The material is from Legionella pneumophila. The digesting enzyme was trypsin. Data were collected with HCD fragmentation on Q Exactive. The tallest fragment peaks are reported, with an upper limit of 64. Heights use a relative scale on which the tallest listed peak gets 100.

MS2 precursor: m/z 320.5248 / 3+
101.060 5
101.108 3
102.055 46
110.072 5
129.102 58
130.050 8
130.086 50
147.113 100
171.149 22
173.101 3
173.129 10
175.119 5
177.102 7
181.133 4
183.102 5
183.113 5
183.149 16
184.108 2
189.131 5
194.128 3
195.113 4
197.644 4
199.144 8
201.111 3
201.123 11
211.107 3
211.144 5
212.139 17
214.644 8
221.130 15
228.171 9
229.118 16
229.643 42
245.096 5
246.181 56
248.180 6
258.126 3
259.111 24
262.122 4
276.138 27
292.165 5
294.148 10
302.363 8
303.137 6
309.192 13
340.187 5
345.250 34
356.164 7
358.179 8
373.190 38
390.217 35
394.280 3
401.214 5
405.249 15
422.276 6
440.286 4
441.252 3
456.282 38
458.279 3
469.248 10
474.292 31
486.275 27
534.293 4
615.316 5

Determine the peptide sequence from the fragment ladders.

The precursor ion (m/z 320.5248, charge 3+) has a neutral mass of 958.553 Da.

y series, read from the C-terminus, starting from water plus a proton (19.018):
y1 147.113: +128.095 = K
y2 246.181: +99.068 = V
y3 345.250: +99.069 = V
y4 474.292: +129.042 = E
The gap from the last y ion to the whole peptide (MH+) is 485.27, which corresponds to an unassigned stretch

b ions: N-terminus first, starting mass one proton (1.007):
b2 276.138: +275.131 = maybe F + Q, or K + M(+15.99); order not shown
b3 373.190: +97.052 = P
b4 486.275: +113.085 = L/I
b5 615.316: +129.041 = E
Last b ion to MH+ minus water: 326.23 = an unassigned stretch

From these steps alone: {275.131}PLEVVK. Each L may be isoleucine.

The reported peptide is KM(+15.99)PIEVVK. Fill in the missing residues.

KM(+15.99) accounts for the 275.131 gap (calc. 275.130).
Total: 958.552 Da calculated, 958.553 Da from the precursor.

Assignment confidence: 99%
Annotated peaks: 101.11 a1 | 102.06 immonium E | 129.10 y1-H2O | 130.09 y1-NH3 | 147.11 y1 | 171.15 VV-CO internal | 173.13 y3++ | 183.15 PI-CO internal | 199.14 VV internal | 201.12 EV-CO internal | 211.11 EV-H2O internal | 211.14 PI internal | 212.14 b2-CH4SO | 228.17 y2-H2O | 229.12 EV internal | 245.10 M(+15.99)P internal | 246.18 y2 | 258.13 b2-H2O | 259.11 b2-NH3 | 276.14 b2 | 309.19 b3-CH4SO | 340.19 PIE internal | 345.25 y3 | 356.16 b3-NH3 | 358.18 M(+15.99)PI internal | 373.19 b3 | 422.28 b4-CH4SO | 456.28 y4-H2O | 458.28 a4 | 469.25 b4-NH3 | 474.29 y4 | 486.28 b4 | 615.32 b5